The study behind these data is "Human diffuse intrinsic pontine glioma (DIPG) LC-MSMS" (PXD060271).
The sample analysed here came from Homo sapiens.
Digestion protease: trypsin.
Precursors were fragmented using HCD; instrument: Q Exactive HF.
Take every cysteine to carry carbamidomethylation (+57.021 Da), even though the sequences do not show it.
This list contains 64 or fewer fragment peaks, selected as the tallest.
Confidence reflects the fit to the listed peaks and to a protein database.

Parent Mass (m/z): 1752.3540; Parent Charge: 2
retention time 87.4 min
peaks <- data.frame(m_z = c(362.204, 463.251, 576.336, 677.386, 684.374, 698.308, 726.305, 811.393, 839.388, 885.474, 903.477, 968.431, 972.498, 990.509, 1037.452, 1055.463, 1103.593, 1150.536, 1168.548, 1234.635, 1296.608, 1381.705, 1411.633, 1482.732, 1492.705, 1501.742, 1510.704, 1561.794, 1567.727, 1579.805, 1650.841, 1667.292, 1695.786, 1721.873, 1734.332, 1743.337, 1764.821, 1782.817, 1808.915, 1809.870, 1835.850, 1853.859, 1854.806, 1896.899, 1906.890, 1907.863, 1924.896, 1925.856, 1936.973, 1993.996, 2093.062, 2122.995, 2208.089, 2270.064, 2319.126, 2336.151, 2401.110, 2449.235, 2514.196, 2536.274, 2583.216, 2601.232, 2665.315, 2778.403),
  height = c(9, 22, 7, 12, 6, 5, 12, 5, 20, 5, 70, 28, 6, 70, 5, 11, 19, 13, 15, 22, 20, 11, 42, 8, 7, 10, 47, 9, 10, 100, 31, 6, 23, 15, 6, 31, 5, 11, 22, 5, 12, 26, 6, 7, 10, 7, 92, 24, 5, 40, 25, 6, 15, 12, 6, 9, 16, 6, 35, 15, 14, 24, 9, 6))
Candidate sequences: not identified